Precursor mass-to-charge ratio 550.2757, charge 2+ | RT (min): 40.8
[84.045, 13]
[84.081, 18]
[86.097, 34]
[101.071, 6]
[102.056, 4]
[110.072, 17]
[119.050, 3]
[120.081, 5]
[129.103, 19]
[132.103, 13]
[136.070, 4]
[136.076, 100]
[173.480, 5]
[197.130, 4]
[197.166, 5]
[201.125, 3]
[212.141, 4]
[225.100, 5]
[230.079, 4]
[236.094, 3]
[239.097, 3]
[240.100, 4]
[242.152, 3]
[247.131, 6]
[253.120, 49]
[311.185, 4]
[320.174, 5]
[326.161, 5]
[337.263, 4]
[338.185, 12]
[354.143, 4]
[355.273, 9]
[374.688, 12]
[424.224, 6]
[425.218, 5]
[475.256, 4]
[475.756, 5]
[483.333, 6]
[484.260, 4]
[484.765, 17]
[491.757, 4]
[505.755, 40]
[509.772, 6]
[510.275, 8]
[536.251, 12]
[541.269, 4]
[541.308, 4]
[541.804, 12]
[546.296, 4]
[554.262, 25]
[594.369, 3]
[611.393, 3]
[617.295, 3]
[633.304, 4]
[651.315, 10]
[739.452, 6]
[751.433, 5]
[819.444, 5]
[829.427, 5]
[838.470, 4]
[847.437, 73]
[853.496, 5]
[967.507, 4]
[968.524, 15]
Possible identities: {"SLHSEPPVYA": "99%"}
Mods: none
Chemical formula: C50H74N12O16
Intensity explained: 66%
Backbone bonds with an ion: 8 of 9
What each peak is: {"imm. Y": 136.076, "b8": 847.437, "y2": 253.120, "b9^2": 505.755, "imm. L/I": 86.097, "b5": 554.262, "imm. H": 110.072, "imm. E-H2O": 84.045, "b5-H2O": 536.251, "b7^2": 374.688, "b3": 338.185, "b6": 651.315, "b8^2": 424.224, "b4": 425.218, "b6^2": 326.161, "b3-H2O": 320.174, "int. HS": 225.100, "b8-H2O": 829.427, "a8": 819.444, "imm. E": 102.056, "int. HSE": 354.143, "y5": 546.296, "p-H2O^2": 541.269, "b6-H2O": 633.304, "int. PV": 197.130, "b2": 201.125}
Likely co-fragmented peptide: KLLQQQNDI, 2+, precursor 550.31. Ions: y1 132.103, y2 247.131, b3 355.273, b4 483.333, b5 611.393, y5 617.295, b6 739.452, b7 853.496, b8 968.524

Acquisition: The sample was prepared from Homo sapiens. The sample: run type: fraction series; strain: SK-N-MC expressing HLA-A*02:01; material: cells; health: Ewing sarcoma; treatment: interferon gamma; dose: 100 IU/mL; time: 24 h; extract: HLA class I peptides (bb7.2 immunoprecipitation); fraction: 4. Was there a digestion step? No, the peptides were measured without protease treatment. Instrument = Orbitrap Fusion; fragmentation = HCD.